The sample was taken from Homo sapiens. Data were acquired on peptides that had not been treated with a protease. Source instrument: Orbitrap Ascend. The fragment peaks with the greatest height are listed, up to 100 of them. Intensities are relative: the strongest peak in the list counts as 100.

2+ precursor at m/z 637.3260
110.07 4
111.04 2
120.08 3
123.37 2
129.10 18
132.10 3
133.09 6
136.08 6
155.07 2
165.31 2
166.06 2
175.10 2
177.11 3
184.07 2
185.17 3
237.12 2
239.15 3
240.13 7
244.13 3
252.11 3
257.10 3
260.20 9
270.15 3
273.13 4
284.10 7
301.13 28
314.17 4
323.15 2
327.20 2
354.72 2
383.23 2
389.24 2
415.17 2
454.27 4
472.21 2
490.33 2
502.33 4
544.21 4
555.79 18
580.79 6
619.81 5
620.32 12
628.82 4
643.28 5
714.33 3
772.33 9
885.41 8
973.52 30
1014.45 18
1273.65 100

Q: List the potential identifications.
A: YHNEVEIEKL, firm

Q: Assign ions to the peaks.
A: precursor = 1273.65; y8 = 973.52; b2 = 301.13; b8 = 1014.45; y9^2+ = 555.79; y2 = 260.20; b6 = 772.33; b7 = 885.41; imm. Y = 136.08; b5 = 643.28; y4 = 502.33; a2 = 273.13; imm. H = 110.07; b4 = 544.21; int. HN = 252.11; y1 = 132.10; b3 = 415.17; int. NEVE = 472.21; y3 = 389.24

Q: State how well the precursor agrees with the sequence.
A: Expected m/z 637.3248; deviation +1.9 ppm.

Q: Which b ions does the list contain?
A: b2, b3, b4, b5, b6, b7 and b8.